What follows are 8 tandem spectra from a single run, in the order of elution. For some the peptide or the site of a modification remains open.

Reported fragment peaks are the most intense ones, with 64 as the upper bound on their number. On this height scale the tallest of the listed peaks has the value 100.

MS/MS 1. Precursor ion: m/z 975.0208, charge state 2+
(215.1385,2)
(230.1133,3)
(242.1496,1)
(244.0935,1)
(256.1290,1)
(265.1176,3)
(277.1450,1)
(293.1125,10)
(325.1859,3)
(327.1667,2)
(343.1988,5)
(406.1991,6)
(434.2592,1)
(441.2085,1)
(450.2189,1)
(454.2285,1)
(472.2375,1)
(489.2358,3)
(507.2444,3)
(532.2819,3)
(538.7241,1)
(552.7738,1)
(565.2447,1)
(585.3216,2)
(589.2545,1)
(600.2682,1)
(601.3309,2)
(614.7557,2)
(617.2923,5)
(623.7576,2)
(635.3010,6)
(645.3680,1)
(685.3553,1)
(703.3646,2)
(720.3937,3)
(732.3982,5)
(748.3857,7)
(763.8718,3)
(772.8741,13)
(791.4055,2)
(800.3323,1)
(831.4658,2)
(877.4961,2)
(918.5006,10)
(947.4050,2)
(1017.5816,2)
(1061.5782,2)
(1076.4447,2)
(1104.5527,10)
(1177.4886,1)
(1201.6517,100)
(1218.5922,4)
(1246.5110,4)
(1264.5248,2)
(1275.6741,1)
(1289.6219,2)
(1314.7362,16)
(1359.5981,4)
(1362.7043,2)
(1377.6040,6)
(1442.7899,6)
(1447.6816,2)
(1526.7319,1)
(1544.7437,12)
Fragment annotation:
- 703.3646: b6+
- 831.4658: b7+ +K
- 1017.5816: b9+ +VS
- 685.3553: b6-H2O+
Sequence: TVYPIEKVSVN[Deamidated]GTLYHK (prob. 0.30)

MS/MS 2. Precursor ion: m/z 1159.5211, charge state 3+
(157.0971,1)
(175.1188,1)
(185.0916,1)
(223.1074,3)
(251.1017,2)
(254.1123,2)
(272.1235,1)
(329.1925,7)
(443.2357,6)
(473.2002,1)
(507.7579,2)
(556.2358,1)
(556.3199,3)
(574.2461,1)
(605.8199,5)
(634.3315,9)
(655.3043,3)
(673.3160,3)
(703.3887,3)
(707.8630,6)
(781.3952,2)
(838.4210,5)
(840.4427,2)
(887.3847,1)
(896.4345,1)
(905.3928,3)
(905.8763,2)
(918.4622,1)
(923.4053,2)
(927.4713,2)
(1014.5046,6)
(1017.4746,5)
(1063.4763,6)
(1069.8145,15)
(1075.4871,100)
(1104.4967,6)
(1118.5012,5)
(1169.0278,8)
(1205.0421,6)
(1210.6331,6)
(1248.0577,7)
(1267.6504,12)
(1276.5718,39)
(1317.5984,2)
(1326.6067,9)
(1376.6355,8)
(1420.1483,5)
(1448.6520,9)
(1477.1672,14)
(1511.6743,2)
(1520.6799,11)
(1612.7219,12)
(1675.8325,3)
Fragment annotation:
- 175.1188: y1+ +R
- 329.1925: y3+ +PG
- 443.2357: y4+ +N
- 556.3199: y5+ +I
- 703.3887: y6+ +F
- 840.4427: y7+ +H
- 927.4713: y8+ +S
- 1014.5046: y9+ +S
- 507.7579: y9++
- 1210.6331: y11+ +PV
- 605.8199: y11++
- 1267.6504: y12+ +G
- 634.3315: y12++
- 707.8630: y13++ +F
- 781.3952: y14++ +F
- 1675.8325: y15+ +N
- 838.4210: y15++
- 1017.4746: y18++ +NED
- 1118.5012: y20++ +SD
- 1169.0278: y21++ +T
- 1248.0577: y23++ +SA
- 1276.5718: y24++ +G
- 1376.6355: y26++ +TV
- 1420.1483: y27++ +S
- 1448.6520: y28++ +G
- 1477.1672: y29++ +G
- 1520.6799: y30++ +S
- 1612.7219: y32++ +PS
- 1075.4871: y32+++
- 1104.4967: y33+++ +S
- 251.1017: b2+ +YS
- 923.4053: b10+
- 1317.5984: y25-NH3++
- 1511.6743: y30-H2O++
- 905.3928: b10-H2O+
- 223.1074: a2+
- 157.0971: internal VG
- 185.0916: internal SP
- 254.1123: internal SPS-H2O
- 272.1235: internal SPS
- 473.2002: internal PSSGGS
Sequence: YSPSSGGSTVGSATSDNEDNFFGPVSSHFINPGR as its M+2 isotope (prob. 0.99)

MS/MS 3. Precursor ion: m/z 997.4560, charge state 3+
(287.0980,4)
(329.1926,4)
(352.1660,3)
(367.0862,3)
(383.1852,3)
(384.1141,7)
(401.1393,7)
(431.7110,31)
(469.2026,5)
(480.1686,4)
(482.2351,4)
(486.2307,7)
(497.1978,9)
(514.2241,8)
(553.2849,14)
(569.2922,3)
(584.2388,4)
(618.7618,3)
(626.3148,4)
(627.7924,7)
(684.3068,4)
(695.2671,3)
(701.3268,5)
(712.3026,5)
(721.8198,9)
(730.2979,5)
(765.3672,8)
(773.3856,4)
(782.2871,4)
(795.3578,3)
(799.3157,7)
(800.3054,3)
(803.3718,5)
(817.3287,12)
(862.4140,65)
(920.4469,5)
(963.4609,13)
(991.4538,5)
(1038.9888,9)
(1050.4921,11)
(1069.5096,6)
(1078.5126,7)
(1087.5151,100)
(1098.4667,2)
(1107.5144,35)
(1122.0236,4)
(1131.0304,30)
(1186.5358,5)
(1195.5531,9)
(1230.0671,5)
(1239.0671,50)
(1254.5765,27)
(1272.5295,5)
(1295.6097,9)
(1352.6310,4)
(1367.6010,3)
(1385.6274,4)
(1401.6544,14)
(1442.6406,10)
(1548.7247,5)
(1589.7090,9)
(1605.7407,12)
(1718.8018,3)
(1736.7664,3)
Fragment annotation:
- 329.1926: y3+ +GPR
- 553.2849: y5+ +SH
- 765.3672: y7+ +PD
- 383.1852: y7++
- 862.4140: y8+ +P
- 431.7110: y8++
- 963.4609: y9+ +T
- 482.2351: y9++
- 1050.4921: y10+ +S
- 1107.5144: y11+ +G
- 1254.5765: y12+ +F
- 627.7924: y12++
- 1401.6544: y13+ +F
- 701.3268: y13++
- 1548.7247: y14+ +F
- 1605.7407: y15+ +G
- 803.3718: y15++
- 1038.9888: y20++
- 1087.5151: y21++ +P
- 1131.0304: y22++ +S
- 1195.5531: y23++ +E
- 1239.0671: y24++ +S
- 1295.6097: y25++ +I
- 1352.6310: y26++ +N
- 287.0980: b3+ +NN[Deamidated]G
- 401.1393: b4+ +N
- 514.2241: b5+ +I
- 730.2979: b7+ +SE
- 817.3287: b8+ +S
- 1098.4667: b11+ +PPS
- 1272.5295: b13+ +SS
- 1442.6406: b15+ +IG
- 1589.7090: b16+ +F
- 1736.7664: b17+ +F
- 1078.5126: y21-H2O++
- 1122.0236: y22-H2O++
- 1230.0671: y24-H2O++
- 384.1141: b4-NH3+
- 497.1978: b5-NH3+
- 799.3157: b8-H2O+
- 800.3054: b8-NH3+
- 1367.6010: b14-H2O+
- 486.2307: a5+
- 991.4538: prec-H2O+++
- 352.1660: internal GFF
- 569.2922: internal PPSSSI
Sequence: NN[Deamidated]GNISESPPSSSIGFFFGSTPPDSHGPR (prob. 0.85); N[Deamidated]NGNISESPPSSSIGFFFGSTPPDSHGPR (prob. 0.15)
These differ only in where the modification sits.

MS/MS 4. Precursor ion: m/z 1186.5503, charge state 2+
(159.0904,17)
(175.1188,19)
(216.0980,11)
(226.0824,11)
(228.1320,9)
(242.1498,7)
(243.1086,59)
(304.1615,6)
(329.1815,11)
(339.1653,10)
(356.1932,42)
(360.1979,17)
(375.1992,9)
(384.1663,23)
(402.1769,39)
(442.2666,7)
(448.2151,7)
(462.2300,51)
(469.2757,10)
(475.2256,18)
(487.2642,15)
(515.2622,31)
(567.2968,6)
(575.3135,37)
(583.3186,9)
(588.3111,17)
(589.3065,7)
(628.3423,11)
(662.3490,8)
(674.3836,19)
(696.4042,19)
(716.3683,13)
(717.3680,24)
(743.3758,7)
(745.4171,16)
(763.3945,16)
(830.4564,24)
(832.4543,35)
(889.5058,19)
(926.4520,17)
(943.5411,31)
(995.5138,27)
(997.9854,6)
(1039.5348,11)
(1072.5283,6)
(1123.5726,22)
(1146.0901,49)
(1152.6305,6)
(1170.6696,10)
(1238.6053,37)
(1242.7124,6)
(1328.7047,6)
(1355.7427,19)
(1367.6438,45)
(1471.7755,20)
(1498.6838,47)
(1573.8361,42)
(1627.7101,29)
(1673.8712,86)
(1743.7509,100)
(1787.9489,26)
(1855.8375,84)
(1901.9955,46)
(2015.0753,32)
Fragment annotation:
- 175.1188: y1+ +R
- 304.1615: y2+ +E
- 375.1992: y3+ +A
- 462.2300: y4+ +S
- 575.3135: y5+ +I
- 674.3836: y6+ +V
- 745.4171: y7+ +A
- 832.4543: y8+ +S
- 995.5138: y9+ +Y
- 1123.5726: y10+ +Q
- 1238.6053: y11+ +D
- 1367.6438: y12+ +E
- 1498.6838: y13+ +M
- 1627.7101: y14+ +E
- 1855.8375: y16+ +ID
- 402.1769: b3+ +WSQ
- 515.2622: b4+ +I
- 628.3423: b5+ +I
- 743.3758: b6+ +D
- 384.1663: b3-H2O+
- 487.2642: a4+
- 216.0980: internal SQ
- 242.1498: internal QI
- 329.1815: internal SQI
- 442.2666: internal SQII
- 159.0904: immonium W
Sequence: WSQIIDEMEDQYSAVISAER as its M+2 isotope (prob. 0.99)

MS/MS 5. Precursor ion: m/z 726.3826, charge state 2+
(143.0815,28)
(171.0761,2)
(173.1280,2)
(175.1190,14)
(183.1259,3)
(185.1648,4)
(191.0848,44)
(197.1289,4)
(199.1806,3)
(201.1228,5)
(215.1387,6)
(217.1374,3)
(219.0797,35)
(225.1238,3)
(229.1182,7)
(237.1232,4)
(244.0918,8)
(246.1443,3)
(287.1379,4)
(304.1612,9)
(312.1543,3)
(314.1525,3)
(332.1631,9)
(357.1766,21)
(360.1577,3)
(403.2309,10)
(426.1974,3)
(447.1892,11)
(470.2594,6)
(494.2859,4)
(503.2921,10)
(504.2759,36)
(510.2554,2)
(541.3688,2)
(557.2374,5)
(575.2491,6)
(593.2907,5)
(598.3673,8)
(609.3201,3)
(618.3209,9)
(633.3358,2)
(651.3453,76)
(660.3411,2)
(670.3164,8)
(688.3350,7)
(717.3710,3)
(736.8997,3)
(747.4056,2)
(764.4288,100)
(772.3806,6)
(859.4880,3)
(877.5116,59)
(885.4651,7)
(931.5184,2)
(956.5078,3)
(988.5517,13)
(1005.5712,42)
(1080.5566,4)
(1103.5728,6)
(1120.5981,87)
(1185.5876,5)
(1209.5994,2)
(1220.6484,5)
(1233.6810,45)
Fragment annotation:
- 175.1190: y1+ +R
- 304.1612: y2+ +E
- 403.2309: y3+ +V
- 504.2759: y4+ +T
- 651.3453: y5+ +F
- 764.4288: y6+ +L
- 877.5116: y7+ +L
- 1005.5712: y8+ +Q
- 503.2921: y8++
- 1120.5981: y9+ +D
- 1233.6810: y10+ +L
- 219.0797: b2+ +SM
- 332.1631: b3+ +L
- 447.1892: b4+ +D
- 575.2491: b5+ +Q
- 688.3350: b6+ +L
- 287.1379: y2-NH3+
- 633.3358: y5-H2O+
- 747.4056: y6-NH3+
- 988.5517: y8-NH3+
- 494.2859: y8-H2O++
- 1103.5728: y9-NH3+
- 314.1525: b3-H2O+
- 557.2374: b5-H2O+
- 670.3164: b6-H2O+
- 191.0848: a2+
- 660.3411: a6+
- 717.3710: prec-H2O++
- 173.1280: internal TV-CO
- 201.1228: internal TV
- 229.1182: internal LD
- 244.0918: internal DQ
- 357.1766: internal LDQ
- 360.1577: internal MLD
- 470.2594: internal LDQL
Sequence: SMLDQLLFTVER (prob. 0.99)

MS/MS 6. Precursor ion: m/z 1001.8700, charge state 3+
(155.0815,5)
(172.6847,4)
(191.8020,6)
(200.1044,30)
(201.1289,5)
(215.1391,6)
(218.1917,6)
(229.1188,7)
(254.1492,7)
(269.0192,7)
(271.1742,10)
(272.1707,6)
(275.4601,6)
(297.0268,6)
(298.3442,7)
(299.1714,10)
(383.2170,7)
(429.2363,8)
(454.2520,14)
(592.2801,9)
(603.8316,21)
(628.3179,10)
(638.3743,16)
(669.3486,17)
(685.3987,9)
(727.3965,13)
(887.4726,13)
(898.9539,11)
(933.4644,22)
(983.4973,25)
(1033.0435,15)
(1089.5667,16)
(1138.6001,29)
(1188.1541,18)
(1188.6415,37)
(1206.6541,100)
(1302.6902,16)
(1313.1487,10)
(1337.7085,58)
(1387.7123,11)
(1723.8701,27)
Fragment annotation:
- 383.2170: y3+ +HAR
- 454.2520: y4+ +A
- 638.3743: y6+ +AI
- 1206.6541: y11+
- 603.8316: y11++
- 1337.7085: y12+ +M
- 669.3486: y12++
- 1723.8701: y16+
- 933.4644: y18++ +AA
- 1138.6001: y22++
- 1188.1541: y23++ +V
- 200.1044: b3+ +GAA
- 299.1714: b4+ +V
- 628.3179: b7+ +TDI
- 727.3965: b8+ +V
- 1188.6415: y11-H2O+
- 271.1742: a4+
- 215.1391: internal TL
- 229.1188: internal DI
- 429.2363: internal VTDI
Sequence: GAAVTDIVVLVVAADDGVMPQTLEAIAHAR as its M+1 isotope (prob. 0.90)

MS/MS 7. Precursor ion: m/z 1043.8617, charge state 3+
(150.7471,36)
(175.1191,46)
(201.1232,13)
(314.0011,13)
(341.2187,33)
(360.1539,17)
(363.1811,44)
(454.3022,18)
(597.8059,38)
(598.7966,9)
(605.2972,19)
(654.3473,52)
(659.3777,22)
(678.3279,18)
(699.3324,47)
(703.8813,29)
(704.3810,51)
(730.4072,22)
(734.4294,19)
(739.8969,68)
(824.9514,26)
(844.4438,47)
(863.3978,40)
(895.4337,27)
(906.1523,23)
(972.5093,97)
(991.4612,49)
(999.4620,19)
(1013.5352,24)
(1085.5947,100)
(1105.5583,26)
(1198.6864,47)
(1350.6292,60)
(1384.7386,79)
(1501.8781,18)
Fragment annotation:
- 175.1191: y1+ +R
- 363.1811: y3+ +GM
- 678.3279: y6+ +DSI
- 863.3978: y8+ +AN
- 991.4612: y9+ +Q
- 341.2187: b3+ +VLQ
- 454.3022: b4+ +L
Sequence: VLQLDPDN[Deamidated]VEALVALGIM[Oxidation]DLQANDSIGMR as its M+2 isotope (prob. 0.60); VLQLDPDNVEALVALGIM[Oxidation]DLQANDSIGMR as its M+3 isotope (prob. 0.25)
The 1 Da shift has two readings: isotope or deamidation.
Likely also present: AQQEEIGDGANLTISFAGELLQNAEELIR (3+), giving b6+ 699.3324, y6+ 730.4072, y8+ 972.5093, y9+ 1085.5947, y10+ 1198.6864, y12+ 1384.7386

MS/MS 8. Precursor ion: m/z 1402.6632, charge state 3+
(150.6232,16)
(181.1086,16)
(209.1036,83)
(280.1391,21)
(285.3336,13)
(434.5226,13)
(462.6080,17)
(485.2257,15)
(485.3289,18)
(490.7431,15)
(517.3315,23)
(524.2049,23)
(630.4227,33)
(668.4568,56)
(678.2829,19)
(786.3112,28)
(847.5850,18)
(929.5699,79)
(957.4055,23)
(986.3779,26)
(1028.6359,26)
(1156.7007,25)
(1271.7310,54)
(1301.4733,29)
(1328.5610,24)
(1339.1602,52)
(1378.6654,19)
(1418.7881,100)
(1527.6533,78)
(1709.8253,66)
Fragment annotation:
- 517.3315: y5+
- 630.4227: y6+ +L
- 929.5699: y9+ +GEI
- 1028.6359: y10+ +V
- 1156.7007: y11+ +Q
- 1271.7310: y12+ +D
- 1418.7881: y13+ +F
- 1339.1602: y23++
- 1709.8253: y30++
- 209.1036: b2+ +AH
- 280.1391: b3+ +A
- 524.2049: b5+ +ED
- 786.3112: b7+ +FD
- 986.3779: b9+ +AE
- 1301.4733: b12+ +EGE
- 1527.6533: b14+ +LI
- 957.4055: b17++ +KEE
- 1328.5610: b23-NH3++
- 181.1086: a2+
Sequence: AHAEDFDAEEGELIKEEN[Deamidated]EQEEEIFDQVGEILGTLVK as its M+2 isotope (prob. 0.65); AHAEDFDAEEGELIKEENEQ[Deamidated]EEEIFDQVGEILGTLVK as its M+2 isotope (prob. 0.15); AHAEDFDAEEGELIKEENEQEEEIFDQVGEILGTLVK as its M+3 isotope (prob. 0.05)
The 1 Da shift has two readings: isotope or deamidation.

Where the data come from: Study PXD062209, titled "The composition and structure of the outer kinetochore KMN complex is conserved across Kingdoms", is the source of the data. Sample organism: Arabidopsis thaliana. Peptides were generated by digestion with trypsin. Note that the instrument was Q Exactive.